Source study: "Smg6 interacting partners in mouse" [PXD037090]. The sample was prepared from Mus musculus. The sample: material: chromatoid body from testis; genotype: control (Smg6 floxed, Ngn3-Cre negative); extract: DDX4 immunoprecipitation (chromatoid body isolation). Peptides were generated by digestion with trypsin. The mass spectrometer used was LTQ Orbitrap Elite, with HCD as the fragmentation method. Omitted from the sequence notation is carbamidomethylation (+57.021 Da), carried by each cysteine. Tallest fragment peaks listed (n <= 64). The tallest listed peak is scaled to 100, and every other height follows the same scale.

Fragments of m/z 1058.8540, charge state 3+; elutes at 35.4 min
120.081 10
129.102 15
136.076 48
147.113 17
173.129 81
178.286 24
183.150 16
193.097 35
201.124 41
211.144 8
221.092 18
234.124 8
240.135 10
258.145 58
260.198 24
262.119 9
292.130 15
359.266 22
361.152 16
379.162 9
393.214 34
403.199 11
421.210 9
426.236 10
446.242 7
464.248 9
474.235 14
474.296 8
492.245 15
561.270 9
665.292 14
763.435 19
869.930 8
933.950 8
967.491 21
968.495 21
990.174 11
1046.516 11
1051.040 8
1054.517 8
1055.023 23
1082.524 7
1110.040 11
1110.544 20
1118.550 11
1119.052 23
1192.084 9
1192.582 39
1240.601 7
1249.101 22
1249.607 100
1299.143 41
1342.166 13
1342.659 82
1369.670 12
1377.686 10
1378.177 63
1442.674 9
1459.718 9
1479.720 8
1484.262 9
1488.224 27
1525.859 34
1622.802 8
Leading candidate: SLGYASVNFQQLEDAERALDTMNFDVIK 0.99
Mods: none
Calculated mass: 3173.5339 Da
Precursor error: +2.0 ppm
Share of listed intensity explained: 62%
Source protein: Polyadenylate-binding protein (Pabpc6, Q9D4E6)
Residues: 51-78
Organism: Mus musculus
Measured neutral mass: 3173.540 Da
Peak identities: 147.113 y1, 260.198 y2, 359.266 y3, 474.296 y4, 967.491 y8, 1082.524 y9, 1622.802 y14, 933.950 y16²⁺, 1054.517 y18²⁺, 1118.550 y19²⁺, 1192.084 y20²⁺, 1249.101 y21²⁺, 1342.166 y23²⁺, 1377.686 y24²⁺, 201.124 b2, 258.145 b3, 421.210 b4, 492.245 b5, 129.102 y1-H2O, 1249.607 y11-NH3, 1110.040 y19-NH3²⁺, 1240.601 y21-NH3²⁺, 240.135 b3-H2O, 403.199 b4-H2O, 474.235 b5-H2O, 561.270 b6-H2O, 173.129 a2, 393.214 a4, 464.248 a5, 193.097 internal GY-CO, 221.092 internal GY, 234.124 internal NF-CO, 262.119 internal NF, 292.130 internal GYA, 379.162 internal GYAS, 120.081 imm. F, 136.076 imm. Y, 968.495 y8 isotope, 1110.544 y19-NH3²⁺ isotope, 1119.052 y19²⁺ isotope